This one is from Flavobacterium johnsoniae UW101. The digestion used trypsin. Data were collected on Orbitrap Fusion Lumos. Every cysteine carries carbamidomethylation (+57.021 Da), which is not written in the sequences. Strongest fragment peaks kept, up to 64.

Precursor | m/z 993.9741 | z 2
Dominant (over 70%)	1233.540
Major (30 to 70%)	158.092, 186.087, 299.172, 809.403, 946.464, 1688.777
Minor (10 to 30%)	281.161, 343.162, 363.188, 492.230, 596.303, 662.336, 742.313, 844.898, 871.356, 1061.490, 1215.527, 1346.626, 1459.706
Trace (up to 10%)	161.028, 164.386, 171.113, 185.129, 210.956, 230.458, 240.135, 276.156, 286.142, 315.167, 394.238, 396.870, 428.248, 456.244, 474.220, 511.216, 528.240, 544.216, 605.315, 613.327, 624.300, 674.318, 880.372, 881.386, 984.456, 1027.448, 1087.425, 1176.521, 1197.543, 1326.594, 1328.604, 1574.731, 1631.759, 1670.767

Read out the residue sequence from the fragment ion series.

At charge 2+, a precursor m/z of 993.9741 gives a neutral mass of 1985.934 Da.

y ions in order from the C-terminus, measured from water plus a proton (19.018):
y2 276.156: +257.138 = a gap consistent with E + K, or R + T
y3 363.188: +87.032 = S
y4 492.230: +129.042 = E
y5 605.315: +113.085 = L/I
y6 662.336: +57.021 = G
y7 809.403: +147.067 = F
y8 946.464: +137.061 = H
y9 1061.490: +115.026 = D
y10 1176.521: +115.031 = D
y11 1233.540: +57.019 = G
y12 1346.626: +113.086 = L/I
y13 1459.706: +113.080 = L/I
y14 1574.731: +115.025 = D
y15 1631.759: +57.028 = G
y16 1688.777: +57.018 = G
The gap from the last y ion to the whole peptide (MH+) is 298.16, which corresponds to a gap, left open

b ladder (N-terminus first), start = proton (1.007):
b2 186.087: +185.080 = a gap consistent with A + N, or G + Q
b3 299.172: +113.085 = L/I
b(n) 528.240: +229.068 = a gap consistent with D + N

Sequence with mass gaps: [gap 185.080]LGGDLLGDDHFGLES[gap 257.138]. L is written for L/I.

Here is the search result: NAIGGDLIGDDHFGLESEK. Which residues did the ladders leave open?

Gap 185.080 -> NA (185.080)
Gap 257.138 -> EK (257.138)
Its calculated mass is 1985.933 Da, and the precursor gives 1985.934.

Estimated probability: 99%
Assigned peaks: 1233.540 (y11), 186.087 (b2), 299.172 (b3), 1688.777 (y16), 158.092 (a2), 946.464 (y8), 809.403 (y7), 1346.626 (y12), 343.162 (internal IGGD), 662.336 (y6), 1061.490 (y9), 1215.527 (y11-18), 1459.706 (y13), 844.898 (y16(2+)), 492.230 (y4), 281.161 (b3-18), 363.188 (y3), 1631.759 (y15), 528.240 (b6), 1328.604 (y12-18), 1574.731 (y14), 624.300 (b7-17), 276.156 (y2), 511.216 (b6-17), 605.315 (y5), 1670.767 (y16-18), 1176.521 (y10), 171.113 (internal IG), 474.220 (y4-18), 185.129 (internal AI), 286.142 (internal GDL)